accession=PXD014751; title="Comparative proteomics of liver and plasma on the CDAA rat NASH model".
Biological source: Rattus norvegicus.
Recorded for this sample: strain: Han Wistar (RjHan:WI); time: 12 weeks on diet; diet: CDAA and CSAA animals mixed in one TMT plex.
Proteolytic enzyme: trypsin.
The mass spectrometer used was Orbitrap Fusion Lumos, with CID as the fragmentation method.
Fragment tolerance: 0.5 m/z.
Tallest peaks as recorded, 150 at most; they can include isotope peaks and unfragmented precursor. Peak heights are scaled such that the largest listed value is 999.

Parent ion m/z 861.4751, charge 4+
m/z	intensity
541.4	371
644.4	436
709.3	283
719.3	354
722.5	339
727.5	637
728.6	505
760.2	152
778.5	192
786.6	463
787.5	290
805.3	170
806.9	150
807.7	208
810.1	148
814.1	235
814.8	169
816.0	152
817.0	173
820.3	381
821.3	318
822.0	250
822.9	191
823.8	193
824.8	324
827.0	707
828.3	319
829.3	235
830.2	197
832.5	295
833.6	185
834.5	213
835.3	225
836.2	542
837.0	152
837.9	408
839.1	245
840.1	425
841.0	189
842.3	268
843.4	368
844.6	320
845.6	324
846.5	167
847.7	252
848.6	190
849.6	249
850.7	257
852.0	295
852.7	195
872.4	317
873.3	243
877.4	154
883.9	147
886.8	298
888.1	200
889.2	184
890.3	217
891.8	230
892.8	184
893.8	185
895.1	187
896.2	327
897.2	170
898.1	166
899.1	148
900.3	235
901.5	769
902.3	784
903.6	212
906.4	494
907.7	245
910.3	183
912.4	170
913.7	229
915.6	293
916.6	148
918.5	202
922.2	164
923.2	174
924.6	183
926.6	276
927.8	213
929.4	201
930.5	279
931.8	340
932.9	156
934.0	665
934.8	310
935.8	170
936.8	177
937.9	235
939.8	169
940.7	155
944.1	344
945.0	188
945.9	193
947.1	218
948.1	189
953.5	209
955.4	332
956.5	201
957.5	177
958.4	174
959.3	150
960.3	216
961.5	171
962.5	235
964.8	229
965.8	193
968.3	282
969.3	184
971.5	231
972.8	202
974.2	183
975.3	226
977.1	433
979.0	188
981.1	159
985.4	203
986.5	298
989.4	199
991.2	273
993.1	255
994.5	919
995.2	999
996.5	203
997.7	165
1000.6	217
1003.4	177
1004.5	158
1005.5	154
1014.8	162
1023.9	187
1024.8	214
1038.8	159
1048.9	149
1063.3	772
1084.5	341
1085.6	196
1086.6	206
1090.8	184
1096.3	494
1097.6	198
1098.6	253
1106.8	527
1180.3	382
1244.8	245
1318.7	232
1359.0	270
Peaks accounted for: 644.4 -> y5, 872.4 -> y7, 985.4 -> y8, 1086.6 -> y9, 836.2 -> y12++, 901.5 -> y13++, 994.5 -> y14++, 1063.3 -> y15++, 1106.8 -> y16++, 1180.3 -> y17++, 1244.8 -> y18++, 1359.0 -> y20++, 906.4 -> y20+++, 541.4 -> b3, 727.5 -> b4, 955.4 -> b6, 1084.5 -> b7, 1318.7 -> b9, 944.1 -> b13++, 1000.6 -> b14++, 786.6 -> b15+++, 820.3 -> b16+++, 977.1 -> b20+++, 956.5 -> b6 isotope, 1085.6 -> b7 isotope
Putative IDs:
1. [+229.1629]-VLVWPMEFSHWMNIK[+229.1629]TILDELVQR, firm
Mods: a TMT 6/10/11-plex tag on the N-terminus and a TMT 6/10/11-plex tag on K15 | Precursor mass error: +0.1 ppm | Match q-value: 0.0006